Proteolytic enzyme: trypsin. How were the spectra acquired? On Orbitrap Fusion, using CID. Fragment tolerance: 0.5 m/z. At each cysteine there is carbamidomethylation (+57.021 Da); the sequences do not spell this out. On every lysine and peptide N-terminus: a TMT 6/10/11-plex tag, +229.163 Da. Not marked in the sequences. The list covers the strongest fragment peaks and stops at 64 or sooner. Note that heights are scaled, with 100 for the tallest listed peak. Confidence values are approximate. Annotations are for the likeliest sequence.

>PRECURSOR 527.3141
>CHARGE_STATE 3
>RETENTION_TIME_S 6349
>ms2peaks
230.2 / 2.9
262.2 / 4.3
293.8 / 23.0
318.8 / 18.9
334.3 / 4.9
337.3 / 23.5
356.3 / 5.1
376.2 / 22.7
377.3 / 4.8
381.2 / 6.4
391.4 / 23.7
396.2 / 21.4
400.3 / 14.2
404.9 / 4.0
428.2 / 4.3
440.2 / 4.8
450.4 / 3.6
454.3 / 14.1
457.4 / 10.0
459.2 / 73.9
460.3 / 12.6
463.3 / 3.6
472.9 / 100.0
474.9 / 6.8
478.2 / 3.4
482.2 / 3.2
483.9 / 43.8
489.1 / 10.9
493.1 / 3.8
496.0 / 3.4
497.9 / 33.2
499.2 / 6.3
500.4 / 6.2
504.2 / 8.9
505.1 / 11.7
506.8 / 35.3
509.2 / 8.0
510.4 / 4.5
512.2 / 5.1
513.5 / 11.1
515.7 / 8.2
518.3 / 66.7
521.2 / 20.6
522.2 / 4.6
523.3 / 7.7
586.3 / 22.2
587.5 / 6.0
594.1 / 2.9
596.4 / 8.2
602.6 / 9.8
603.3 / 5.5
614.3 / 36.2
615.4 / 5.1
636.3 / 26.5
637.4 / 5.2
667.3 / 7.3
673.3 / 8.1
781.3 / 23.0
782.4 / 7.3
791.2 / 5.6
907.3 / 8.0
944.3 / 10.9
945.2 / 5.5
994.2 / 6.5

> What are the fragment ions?
y2^2+ (262.2); y3^2+ (318.8); b5^2+ (334.3); y1 (376.2); y1 iso1 (377.3); b6^2+ (391.4); y4^2+ (400.3); y5^2+ (457.4); b7^2+ (472.9); y2-H2O (505.1); y2 (523.3); b4 (596.4); b9^2+ (602.6); y3 (636.3); y3 iso1 (637.4); b5 (667.3); b6 or y4-H2O (781.3); b7 (944.3); b7 iso1 (945.2)

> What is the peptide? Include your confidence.
VPAVANYIM(ox)K 99%